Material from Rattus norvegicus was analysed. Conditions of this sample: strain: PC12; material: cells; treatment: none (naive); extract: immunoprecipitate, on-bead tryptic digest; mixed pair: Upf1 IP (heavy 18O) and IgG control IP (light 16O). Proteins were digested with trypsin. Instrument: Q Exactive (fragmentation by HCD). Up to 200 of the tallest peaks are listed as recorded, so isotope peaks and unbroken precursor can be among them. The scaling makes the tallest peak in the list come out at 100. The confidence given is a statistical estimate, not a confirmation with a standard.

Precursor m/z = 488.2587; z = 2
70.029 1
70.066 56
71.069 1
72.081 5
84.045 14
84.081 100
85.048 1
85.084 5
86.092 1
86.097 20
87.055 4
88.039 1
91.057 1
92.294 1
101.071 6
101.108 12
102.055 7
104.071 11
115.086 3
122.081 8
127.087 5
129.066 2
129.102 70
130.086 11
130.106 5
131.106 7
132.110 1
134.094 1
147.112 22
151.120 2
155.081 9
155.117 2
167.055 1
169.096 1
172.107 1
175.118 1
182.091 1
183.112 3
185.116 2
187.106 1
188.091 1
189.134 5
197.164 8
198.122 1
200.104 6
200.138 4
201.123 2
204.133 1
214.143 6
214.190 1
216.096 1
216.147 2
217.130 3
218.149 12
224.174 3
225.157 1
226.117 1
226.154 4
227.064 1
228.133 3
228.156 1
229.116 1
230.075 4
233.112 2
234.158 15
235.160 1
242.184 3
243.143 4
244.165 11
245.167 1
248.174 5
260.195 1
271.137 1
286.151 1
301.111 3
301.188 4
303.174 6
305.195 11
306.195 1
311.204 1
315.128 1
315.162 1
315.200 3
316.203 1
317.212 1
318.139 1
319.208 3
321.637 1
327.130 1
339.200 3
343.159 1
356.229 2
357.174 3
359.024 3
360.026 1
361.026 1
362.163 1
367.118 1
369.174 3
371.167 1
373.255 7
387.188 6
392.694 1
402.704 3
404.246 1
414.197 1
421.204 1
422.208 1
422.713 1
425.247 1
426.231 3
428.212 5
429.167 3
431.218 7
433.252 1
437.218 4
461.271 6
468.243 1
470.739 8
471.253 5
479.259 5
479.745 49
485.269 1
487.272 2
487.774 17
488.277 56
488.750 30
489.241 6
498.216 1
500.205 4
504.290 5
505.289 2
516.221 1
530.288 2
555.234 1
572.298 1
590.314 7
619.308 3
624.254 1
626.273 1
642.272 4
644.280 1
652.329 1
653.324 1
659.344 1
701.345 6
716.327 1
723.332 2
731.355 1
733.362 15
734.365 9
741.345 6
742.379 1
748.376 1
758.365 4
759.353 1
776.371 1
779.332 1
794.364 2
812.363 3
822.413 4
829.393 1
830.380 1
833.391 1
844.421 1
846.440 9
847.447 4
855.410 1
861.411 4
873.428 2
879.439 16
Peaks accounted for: -
Suggested sequence: not identified
Observed mass: 974.503 Da